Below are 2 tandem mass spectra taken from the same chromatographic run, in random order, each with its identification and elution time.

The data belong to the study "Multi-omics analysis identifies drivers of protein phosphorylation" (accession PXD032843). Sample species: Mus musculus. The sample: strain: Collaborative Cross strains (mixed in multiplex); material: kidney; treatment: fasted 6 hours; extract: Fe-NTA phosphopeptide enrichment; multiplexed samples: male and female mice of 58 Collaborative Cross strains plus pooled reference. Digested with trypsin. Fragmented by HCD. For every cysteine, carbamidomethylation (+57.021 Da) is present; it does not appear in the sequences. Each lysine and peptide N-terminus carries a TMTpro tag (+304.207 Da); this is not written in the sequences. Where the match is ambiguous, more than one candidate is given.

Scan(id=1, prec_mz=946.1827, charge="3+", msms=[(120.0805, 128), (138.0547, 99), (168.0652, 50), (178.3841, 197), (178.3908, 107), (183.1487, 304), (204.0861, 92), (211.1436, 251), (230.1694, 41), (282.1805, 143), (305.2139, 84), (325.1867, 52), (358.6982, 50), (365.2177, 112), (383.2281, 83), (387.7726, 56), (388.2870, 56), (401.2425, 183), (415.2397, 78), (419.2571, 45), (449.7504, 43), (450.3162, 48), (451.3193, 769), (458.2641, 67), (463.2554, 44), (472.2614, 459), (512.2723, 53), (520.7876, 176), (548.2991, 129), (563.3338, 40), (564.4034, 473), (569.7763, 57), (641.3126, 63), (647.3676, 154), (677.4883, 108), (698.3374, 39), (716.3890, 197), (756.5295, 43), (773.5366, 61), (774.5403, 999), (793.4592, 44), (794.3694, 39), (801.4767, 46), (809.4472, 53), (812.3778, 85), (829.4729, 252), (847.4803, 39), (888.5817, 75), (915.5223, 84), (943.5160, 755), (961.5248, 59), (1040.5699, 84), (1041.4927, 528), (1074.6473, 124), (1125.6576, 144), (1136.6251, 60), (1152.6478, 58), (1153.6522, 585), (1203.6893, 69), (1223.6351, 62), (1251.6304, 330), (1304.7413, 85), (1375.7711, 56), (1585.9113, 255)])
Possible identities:
- NEVS(ph)LNPLPLATEEGNPLLK (prob. 0.99)
Annotated peaks: int(PL-28) (183.15); int(PL) (211.14); int(PLA) (282.18); intact tag (305.21); int(LNP) (325.19); int(PLAT) (383.23); y4(2+) (387.77); b1 (419.26); y1 (451.32); int(PLATE) (512.27); b2 (548.30); y2 (564.40); int(PLATEE) (641.31); b3 (647.37); y3 (677.49); b4-98 (716.39); y4-18 (756.53); y4 (774.54); y12(2+) (793.46); b5-98 (829.47); y5 (888.58); b6-98 (943.52); b7-98 (1040.57); b6 (1041.49); y7 (1074.65); b8-98 (1153.65); y8 (1203.69); a8 (1223.64); b8 (1251.63); y9 (1304.74); y10 (1375.77); y12 (1585.91)
Elution time: 127.5 minutes

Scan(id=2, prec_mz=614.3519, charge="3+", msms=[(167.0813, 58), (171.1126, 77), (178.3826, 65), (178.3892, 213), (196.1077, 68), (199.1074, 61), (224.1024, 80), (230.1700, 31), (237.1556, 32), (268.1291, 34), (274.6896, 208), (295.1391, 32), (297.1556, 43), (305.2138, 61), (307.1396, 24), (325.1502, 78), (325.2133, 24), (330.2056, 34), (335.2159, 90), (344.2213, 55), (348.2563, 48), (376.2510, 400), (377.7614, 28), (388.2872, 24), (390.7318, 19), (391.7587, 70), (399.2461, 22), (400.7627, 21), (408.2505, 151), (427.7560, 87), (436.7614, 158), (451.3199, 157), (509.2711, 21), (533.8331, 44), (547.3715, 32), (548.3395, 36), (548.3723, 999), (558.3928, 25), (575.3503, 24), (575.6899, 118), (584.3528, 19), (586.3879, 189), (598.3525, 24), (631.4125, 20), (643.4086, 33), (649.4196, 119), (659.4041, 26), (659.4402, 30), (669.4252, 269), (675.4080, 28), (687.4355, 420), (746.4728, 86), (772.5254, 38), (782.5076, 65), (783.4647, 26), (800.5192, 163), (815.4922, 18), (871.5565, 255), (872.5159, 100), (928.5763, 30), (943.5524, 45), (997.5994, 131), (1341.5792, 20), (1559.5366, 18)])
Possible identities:
- APLTLAGS(ph)PTPK (prob. 0.99)
Annotated peaks: int(PT-28) (171.11); int(PT) (199.11); y2(2+) (274.69); intact tag (305.21); y3(2+) (325.21); a1 (348.26); b1 (376.25); y5-98(2+) (408.25); y6-98(2+) (436.76); y1 (451.32); y2 (548.37); a3 (558.39); b3 (586.39); y3-18 (631.41); y3 (649.42); a4 (659.44); b4-18 (669.43); b4 (687.44); y4 (746.47); a5 (772.53); b5-18 (782.51); b5 (800.52); y5-98 (815.49); b6 (871.56); y6-98 (872.52); b7 (928.58); y7-98 (943.55); b8-98 (997.60)
Elution time: 57.9 minutes